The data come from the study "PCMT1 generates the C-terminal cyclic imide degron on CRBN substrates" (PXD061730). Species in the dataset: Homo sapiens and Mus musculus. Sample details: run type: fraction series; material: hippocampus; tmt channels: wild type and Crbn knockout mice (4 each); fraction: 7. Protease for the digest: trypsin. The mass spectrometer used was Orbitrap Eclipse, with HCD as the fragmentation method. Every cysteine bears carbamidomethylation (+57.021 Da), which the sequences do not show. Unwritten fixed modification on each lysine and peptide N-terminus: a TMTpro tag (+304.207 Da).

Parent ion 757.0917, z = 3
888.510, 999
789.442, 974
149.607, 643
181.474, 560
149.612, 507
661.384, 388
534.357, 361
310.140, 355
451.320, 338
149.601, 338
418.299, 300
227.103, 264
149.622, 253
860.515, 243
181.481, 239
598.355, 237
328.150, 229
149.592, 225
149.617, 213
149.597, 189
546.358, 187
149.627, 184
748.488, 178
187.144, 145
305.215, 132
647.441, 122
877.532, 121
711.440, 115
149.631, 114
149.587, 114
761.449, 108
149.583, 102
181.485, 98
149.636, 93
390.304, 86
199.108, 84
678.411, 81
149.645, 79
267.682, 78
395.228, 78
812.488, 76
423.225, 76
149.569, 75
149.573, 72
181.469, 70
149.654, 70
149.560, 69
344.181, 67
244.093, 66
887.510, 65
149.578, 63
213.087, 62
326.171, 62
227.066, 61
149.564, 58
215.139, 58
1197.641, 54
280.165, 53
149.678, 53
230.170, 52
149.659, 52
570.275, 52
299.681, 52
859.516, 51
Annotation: y1 = 451.32, y2 = 598.36, y2^2 = 299.68, y3 = 711.44, y4 = 812.49, b1 = 418.30, b2 = 546.36, b3 = 661.38, b4 = 789.44, b5 = 888.51, y2-CH4SO = 534.36, y2-CH4SO^2 = 267.68, y3-CH4SO = 647.44, y4-CH4SO = 748.49, y5-CH4SO = 877.53, b8-H2O = 1197.64, a1 = 390.30, a4 = 761.45, a5 = 860.52, PET-H2O internal = 310.14, VPE internal = 326.17, PET internal = 328.15, ETI internal = 344.18, PETIE internal = 570.28, intact tag = 305.22
Proposed peptide: LQDQVPETIETLM[Oxidation]K
Match probability: 99%
Monoisotopic mass: 2268.2532 Da; Error: +0.0 ppm; Matched intensity: 51%; Observed mass: 2268.253 Da; Order not shown by the fragments: P6-E10